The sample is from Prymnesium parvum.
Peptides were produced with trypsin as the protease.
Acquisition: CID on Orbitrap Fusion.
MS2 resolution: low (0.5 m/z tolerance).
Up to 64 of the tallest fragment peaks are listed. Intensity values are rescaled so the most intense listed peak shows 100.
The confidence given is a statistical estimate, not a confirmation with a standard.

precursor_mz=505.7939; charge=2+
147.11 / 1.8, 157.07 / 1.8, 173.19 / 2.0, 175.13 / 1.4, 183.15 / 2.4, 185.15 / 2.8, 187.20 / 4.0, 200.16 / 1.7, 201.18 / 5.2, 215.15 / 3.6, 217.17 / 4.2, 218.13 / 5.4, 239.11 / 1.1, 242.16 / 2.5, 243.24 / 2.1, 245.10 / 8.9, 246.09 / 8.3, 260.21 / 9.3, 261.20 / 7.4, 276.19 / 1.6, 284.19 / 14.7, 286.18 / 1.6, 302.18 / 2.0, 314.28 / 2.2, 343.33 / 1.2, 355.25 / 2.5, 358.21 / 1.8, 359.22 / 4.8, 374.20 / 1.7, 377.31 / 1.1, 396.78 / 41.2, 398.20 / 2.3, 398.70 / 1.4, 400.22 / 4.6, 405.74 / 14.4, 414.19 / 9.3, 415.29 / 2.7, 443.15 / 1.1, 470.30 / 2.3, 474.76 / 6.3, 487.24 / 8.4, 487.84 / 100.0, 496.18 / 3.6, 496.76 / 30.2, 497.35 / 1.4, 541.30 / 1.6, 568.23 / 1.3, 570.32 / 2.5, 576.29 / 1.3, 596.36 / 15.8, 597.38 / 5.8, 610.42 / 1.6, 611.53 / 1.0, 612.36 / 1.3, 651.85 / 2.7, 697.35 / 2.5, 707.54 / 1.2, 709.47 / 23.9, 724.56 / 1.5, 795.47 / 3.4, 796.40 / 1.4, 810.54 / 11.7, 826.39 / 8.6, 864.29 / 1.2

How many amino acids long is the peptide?
Its length is 10 residues.

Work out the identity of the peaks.
a2 173.19, b2-H2O 183.15, b2 201.18, b3-H2O 284.19, b3 302.18, y7++ 355.25, y8-H2O++ 396.78, y8++ 405.74, b5 470.30, parent-H2O++ 496.76, y7 709.47, y8 810.54

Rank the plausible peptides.
1. VTTPAPTPVK (99%)